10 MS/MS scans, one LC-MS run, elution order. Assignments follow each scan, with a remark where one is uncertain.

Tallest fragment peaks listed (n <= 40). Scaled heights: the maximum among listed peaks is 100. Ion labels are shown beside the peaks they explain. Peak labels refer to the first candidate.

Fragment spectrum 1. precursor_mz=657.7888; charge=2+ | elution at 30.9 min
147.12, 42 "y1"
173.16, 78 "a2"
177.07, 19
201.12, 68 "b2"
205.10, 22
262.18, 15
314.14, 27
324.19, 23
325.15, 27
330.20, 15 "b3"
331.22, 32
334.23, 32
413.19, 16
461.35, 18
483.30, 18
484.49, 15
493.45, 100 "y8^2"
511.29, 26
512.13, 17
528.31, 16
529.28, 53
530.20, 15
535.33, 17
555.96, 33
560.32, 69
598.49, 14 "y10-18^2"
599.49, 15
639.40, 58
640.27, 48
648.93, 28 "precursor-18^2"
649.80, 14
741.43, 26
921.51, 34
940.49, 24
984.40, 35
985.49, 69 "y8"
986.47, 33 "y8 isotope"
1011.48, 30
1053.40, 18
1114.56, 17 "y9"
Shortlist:
  TVEPMGEM(+31.99)FNK - outside chance, 20%
  TVEPM(+31.99)GEMFNK - outside chance, 15%
The peaks do not settle the modification site.
Measured neutral mass: 1313.563 Da

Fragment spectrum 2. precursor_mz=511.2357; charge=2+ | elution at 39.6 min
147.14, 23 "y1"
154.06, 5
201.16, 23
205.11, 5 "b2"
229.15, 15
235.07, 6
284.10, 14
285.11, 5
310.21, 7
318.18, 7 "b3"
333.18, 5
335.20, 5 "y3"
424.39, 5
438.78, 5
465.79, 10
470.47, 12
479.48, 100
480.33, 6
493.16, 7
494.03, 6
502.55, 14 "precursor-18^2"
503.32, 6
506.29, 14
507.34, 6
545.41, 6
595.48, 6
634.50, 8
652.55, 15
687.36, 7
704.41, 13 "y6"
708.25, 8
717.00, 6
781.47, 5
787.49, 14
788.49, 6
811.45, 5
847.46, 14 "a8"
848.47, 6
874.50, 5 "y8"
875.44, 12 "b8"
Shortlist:
  M(+15.99)GLAFESTK with a sodium ion in place of a proton (+21.982 Da) (unlocalised) - probable, 90%
Measured neutral mass: 1020.457 Da

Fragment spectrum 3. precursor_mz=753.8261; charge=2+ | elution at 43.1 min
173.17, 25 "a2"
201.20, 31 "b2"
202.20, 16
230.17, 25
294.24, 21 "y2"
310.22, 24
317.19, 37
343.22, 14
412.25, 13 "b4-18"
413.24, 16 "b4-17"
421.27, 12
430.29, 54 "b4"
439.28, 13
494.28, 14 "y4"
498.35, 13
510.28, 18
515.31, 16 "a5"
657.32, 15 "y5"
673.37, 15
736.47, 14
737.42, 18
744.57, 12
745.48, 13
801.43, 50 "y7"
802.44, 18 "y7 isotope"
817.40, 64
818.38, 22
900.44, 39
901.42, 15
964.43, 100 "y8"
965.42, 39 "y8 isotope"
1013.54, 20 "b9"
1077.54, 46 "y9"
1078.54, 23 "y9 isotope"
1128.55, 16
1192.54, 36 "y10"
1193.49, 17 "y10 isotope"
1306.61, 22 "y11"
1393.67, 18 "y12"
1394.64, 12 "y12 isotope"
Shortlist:
  LSNDLM(+31.99)GSYAEM(+15.99)K - probable, 90%
Modified residues: dioxidation on M6 and oxidation on M12
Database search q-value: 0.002
Measured neutral mass: 1505.638 Da
Residues whose order the peaks leave open: G7-S8, A10-E11, M12-K13

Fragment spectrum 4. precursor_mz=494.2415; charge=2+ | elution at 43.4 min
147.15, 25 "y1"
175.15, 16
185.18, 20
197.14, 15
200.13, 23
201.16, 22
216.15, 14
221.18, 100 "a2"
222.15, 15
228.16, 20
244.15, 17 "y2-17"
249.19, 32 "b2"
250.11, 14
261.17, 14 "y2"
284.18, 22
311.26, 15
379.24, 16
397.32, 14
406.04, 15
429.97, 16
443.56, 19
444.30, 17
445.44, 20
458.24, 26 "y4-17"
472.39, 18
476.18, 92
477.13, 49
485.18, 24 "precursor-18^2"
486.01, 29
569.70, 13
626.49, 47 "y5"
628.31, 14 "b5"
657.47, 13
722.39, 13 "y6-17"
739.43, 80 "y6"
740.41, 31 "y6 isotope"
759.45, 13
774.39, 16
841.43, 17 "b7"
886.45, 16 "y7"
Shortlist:
  TFIEDVNK and a sodium ion in place of a proton (+21.982 Da), position not fixed by the fragments - probable, 90%
Measured neutral mass: 986.468 Da

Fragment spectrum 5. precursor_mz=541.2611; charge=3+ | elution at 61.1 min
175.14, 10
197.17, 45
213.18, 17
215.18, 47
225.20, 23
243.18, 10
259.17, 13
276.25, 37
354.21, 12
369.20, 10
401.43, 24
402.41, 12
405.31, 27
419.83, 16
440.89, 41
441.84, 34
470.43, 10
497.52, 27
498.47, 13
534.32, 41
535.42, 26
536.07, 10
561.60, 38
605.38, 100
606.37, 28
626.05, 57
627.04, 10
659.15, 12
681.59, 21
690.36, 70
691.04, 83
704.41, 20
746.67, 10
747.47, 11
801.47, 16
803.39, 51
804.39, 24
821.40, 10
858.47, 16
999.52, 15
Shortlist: no peptide assigned
Measured neutral mass: 1620.761 Da

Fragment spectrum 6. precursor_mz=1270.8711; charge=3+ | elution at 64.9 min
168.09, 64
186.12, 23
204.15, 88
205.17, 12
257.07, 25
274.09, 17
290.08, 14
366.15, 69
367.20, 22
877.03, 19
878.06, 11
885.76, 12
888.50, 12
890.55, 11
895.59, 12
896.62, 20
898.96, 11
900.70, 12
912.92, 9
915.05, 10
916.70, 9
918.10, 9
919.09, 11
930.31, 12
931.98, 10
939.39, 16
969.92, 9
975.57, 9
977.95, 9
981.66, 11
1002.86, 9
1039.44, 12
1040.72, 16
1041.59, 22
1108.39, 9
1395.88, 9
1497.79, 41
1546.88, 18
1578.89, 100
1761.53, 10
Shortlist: unknown
Measured neutral mass: 3809.591 Da

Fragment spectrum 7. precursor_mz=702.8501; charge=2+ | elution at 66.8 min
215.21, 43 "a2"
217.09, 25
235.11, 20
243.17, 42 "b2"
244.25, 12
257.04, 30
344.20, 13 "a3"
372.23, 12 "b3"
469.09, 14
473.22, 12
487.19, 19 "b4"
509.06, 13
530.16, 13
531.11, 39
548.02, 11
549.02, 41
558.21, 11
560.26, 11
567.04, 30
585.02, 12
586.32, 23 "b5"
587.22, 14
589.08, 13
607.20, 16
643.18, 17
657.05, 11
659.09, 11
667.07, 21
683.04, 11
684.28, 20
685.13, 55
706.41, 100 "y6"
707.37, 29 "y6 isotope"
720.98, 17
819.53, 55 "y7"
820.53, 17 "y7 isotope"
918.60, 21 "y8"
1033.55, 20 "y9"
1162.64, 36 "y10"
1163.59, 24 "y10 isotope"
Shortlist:
  LEEDVLPEM(+31.99)GIK - uncertain, 40%
Measured neutral mass: 1403.686 Da

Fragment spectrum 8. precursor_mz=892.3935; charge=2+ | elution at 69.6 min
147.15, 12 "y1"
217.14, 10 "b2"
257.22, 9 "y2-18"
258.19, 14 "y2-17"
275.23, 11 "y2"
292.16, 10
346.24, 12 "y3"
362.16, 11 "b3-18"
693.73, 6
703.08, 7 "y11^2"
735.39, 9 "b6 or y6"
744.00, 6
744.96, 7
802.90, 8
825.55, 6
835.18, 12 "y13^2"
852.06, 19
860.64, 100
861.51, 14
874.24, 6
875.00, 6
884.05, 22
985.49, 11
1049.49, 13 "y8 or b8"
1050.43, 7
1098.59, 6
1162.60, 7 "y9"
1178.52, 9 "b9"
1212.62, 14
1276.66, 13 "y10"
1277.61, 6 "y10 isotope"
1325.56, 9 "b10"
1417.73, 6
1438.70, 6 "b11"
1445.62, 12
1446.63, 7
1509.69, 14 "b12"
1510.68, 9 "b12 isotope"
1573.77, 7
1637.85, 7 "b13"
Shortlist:
  DTYQNLYEEM(+15.99)LAQK with a sodium ion in place of a proton (+21.982 Da); the site is not settled - probable, 90%
Measured neutral mass: 1782.772 Da

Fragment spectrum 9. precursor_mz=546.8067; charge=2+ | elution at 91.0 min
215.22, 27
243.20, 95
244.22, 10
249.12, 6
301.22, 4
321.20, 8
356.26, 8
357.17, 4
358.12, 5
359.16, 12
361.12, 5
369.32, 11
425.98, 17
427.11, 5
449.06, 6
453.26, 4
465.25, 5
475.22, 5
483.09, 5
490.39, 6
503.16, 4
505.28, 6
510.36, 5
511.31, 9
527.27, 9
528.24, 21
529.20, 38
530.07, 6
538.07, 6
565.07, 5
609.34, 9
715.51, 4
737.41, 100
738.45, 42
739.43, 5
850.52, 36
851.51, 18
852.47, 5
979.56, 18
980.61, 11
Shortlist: no reliable match
Measured neutral mass: 1091.599 Da

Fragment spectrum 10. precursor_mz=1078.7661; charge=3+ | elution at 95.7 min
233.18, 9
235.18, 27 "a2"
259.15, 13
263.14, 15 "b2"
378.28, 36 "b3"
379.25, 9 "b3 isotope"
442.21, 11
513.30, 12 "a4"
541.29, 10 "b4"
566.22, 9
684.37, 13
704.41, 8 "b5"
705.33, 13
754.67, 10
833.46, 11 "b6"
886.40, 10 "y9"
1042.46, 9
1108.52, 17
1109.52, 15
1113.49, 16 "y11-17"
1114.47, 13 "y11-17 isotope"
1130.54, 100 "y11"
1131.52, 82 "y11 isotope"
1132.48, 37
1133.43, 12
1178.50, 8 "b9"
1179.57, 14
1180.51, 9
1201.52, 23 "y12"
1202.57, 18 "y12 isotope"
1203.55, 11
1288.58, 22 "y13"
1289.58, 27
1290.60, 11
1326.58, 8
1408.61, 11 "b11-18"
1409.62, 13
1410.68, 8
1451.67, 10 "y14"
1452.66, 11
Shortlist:
  VYDYYETDEFTVEEYSAPFSDGSEQGNA and a sodium ion in place of a proton (+21.982 Da), position not fixed by the fragments - uncertain, 40%
Measured neutral mass: 3233.276 Da

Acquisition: Enzyme: trypsin. Which instrument and fragmentation? Orbitrap Fusion Lumos and HCD. Low-resolution MS/MS; allow 0.5 m/z on fragment masses.